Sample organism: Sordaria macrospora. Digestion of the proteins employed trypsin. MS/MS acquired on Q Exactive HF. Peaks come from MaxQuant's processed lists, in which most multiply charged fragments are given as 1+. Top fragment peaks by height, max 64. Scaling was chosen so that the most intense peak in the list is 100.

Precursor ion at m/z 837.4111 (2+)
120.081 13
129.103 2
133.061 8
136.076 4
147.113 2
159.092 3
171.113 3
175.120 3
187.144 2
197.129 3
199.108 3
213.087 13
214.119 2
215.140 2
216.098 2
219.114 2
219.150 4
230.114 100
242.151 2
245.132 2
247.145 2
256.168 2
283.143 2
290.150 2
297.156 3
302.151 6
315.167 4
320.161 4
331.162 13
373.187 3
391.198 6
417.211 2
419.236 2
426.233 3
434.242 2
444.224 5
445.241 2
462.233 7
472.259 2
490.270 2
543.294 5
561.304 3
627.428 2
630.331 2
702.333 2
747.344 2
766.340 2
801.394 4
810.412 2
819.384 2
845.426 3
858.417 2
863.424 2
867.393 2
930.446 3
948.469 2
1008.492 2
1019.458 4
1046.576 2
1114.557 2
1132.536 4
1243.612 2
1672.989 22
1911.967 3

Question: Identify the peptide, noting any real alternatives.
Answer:
- ATFAAVSNTYGFLTPN (prob. 98%)

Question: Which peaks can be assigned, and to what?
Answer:
* 120.08 = Imm-F
* 133.06 = y1
* 136.08 = Imm-Y
* 171.11 = internal-AV
* 187.14 = internal-LT-CO
* 197.13 = internal-LT-H2O
* 199.11 = internal-TP
* 213.09 = y2-NH3
* 215.14 = internal-LT
* 216.10 = internal-NT
* 219.11 = internal-FA
* 230.11 = y2
* 242.15 = internal-AAV
* 290.15 = internal-FAA
* 302.15 = b3-H2O
* 320.16 = b3
* 331.16 = y3
* 373.19 = b4-H2O
* 391.20 = b4
* 426.23 = y4-H2O
* 434.24 = a5
* 444.22 = b5-H2O
* 462.23 = b5
* 543.29 = b6-H2O
* 561.30 = b6
* 630.33 = b7-H2O
* 863.42 = b9